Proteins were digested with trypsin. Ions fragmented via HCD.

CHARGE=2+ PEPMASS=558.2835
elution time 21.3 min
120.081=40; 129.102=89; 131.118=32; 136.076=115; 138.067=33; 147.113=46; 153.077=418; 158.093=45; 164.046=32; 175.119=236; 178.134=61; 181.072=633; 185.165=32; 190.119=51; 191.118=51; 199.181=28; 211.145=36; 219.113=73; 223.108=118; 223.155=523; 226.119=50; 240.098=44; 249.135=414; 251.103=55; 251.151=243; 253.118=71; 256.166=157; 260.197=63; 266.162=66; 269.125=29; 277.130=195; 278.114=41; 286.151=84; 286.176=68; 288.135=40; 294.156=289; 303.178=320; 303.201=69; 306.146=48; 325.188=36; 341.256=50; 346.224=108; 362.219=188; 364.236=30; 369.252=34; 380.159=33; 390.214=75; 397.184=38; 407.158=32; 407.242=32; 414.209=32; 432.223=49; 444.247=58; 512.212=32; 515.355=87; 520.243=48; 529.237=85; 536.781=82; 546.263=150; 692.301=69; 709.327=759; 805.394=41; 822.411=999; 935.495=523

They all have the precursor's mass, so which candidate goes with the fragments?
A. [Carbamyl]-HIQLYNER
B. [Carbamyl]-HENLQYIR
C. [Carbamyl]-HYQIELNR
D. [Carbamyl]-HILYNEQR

Answer: D, [Carbamyl]-HILYNEQR.

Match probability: 99%
Assigned peaks:
- 136.076: imm(Y)
- 153.077: a1
- 158.093: y1-NH3
- 175.119: y1
- 181.072: b1
- 266.162: a2
- 278.114: internal YN
- 286.151: y2-NH3
- 294.156: b2
- 303.178: y2
- 407.158: internal YNE
- 407.242: b3
- 414.209: y3-H2O
- 432.223: y3
- 520.243: internal LYNE
- 529.237: y4-NH3
- 546.263: y4
- 692.301: y5-NH3
- 709.327: y5
- 822.411: y6
- 935.495: y7